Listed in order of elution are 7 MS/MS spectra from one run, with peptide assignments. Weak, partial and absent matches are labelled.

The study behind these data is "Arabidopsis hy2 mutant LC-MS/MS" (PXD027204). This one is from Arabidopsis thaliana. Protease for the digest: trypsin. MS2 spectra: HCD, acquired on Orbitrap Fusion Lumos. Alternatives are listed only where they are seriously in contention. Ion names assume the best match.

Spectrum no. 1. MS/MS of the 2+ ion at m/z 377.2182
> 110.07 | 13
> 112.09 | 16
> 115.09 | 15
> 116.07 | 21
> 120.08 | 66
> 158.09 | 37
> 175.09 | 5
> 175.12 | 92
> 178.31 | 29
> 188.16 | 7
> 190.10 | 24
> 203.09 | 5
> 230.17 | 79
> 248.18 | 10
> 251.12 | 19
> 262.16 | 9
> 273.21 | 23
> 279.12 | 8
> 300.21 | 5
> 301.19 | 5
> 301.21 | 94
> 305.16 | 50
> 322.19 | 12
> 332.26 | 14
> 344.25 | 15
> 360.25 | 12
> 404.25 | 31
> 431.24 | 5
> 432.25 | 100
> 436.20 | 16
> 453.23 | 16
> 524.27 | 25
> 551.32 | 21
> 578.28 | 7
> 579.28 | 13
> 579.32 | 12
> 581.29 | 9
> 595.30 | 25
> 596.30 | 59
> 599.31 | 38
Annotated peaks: none
Interpretation: not identified

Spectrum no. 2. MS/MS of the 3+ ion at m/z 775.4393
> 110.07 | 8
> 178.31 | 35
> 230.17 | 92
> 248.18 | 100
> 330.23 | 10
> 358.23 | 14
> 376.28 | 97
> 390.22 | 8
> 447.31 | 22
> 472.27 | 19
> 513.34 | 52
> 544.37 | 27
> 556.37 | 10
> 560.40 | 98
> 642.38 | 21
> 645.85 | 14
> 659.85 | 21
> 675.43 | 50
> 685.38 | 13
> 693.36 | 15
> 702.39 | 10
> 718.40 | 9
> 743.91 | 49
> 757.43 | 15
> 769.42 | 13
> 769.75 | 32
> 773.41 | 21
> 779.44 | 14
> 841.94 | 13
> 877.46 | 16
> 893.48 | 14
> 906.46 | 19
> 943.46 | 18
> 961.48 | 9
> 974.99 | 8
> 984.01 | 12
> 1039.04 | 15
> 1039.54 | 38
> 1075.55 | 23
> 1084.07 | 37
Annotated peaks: none
Interpretation: unidentified

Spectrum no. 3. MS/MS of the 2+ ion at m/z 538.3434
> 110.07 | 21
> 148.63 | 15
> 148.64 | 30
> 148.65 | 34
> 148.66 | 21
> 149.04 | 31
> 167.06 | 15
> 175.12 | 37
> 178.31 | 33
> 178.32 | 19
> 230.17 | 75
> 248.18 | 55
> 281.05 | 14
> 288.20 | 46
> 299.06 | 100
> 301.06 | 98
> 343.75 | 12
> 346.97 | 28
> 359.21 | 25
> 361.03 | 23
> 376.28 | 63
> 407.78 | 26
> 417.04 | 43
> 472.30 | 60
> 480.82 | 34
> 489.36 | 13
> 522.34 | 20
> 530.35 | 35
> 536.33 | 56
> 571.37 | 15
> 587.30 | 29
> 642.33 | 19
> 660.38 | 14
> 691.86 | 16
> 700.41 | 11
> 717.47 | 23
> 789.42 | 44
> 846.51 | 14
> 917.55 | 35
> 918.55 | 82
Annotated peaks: none
Interpretation: no peptide assigned

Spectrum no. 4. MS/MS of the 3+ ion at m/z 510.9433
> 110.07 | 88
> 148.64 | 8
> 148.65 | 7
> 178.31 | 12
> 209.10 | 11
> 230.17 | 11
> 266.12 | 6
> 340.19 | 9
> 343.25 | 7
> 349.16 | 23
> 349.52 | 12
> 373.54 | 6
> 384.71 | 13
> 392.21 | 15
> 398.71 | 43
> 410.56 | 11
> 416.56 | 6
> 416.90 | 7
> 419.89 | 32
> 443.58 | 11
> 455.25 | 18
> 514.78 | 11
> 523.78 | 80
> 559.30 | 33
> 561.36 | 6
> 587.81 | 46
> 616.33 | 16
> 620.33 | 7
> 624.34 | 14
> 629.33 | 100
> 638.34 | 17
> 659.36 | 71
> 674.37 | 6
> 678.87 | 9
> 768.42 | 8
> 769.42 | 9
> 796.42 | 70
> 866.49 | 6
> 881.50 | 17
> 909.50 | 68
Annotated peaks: none
Interpretation: no reliable match

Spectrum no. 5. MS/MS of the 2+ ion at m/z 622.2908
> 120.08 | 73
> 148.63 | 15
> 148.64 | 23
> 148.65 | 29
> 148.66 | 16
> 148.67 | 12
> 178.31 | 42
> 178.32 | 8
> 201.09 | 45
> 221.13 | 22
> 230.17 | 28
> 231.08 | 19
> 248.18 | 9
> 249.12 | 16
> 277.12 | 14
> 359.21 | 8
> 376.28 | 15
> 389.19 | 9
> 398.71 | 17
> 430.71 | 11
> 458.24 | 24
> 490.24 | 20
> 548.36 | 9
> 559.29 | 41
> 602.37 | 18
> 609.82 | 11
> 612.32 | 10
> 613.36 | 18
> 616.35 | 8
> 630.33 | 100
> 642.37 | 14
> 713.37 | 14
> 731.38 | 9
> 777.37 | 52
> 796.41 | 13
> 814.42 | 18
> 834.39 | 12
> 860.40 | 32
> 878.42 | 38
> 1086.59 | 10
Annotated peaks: 630.33 b4 | 120.08 Imm-F | 777.37 b5 | 201.09 y2-18 | 559.29 b3 | 878.42 b6 | 860.40 b6-18 | 230.17 cleaved tag | 221.13 TF-28 internal | 814.42 b6-64 | 249.12 TF internal | 713.37 b5-64 | 277.12 FE internal | 612.32 b4-18 | 359.21 b1
Interpretation: (tmt)-EAEAM(ox)TFEA
Confidence in the match: 80%
Next best: another sequence or form [20%]

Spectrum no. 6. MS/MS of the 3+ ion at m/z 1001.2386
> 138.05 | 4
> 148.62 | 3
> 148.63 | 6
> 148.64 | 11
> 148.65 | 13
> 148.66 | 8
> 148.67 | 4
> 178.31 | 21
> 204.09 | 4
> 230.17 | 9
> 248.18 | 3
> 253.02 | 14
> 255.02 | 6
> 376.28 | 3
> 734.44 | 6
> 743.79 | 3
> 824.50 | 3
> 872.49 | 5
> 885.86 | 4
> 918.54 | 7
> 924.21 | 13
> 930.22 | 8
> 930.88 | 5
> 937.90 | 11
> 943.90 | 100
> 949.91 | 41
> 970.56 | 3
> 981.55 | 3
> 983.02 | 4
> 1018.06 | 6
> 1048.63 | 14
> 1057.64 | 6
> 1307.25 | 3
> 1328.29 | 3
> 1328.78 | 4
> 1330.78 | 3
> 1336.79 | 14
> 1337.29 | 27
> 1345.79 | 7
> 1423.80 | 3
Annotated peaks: none
Interpretation: none found

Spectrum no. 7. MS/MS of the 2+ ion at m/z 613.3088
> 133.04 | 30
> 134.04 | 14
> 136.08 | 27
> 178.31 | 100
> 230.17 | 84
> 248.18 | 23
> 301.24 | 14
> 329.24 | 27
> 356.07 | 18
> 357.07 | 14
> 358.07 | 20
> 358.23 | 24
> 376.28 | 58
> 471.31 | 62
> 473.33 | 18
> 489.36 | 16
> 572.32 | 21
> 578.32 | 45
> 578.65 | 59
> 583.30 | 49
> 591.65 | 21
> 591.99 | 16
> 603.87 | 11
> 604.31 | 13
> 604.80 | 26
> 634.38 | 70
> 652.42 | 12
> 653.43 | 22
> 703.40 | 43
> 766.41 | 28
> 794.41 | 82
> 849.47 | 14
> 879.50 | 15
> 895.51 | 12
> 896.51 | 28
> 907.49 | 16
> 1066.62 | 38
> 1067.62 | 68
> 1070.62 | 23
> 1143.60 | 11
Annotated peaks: 230.17 cleaved tag | 794.41 b4 | 634.38 b3 | 471.31 b2 | 133.04 Imm-C(cam) | 766.41 a4 | 136.08 Imm-Y | 358.23 b1 | 907.49 b5 | 879.50 a5 | 134.04 y1 | 604.31 p-18(2+)
Interpretation: (tmt)-QLYC(cam)LQGD
Confidence in the match: 75%
Next best: another sequence or form [25%]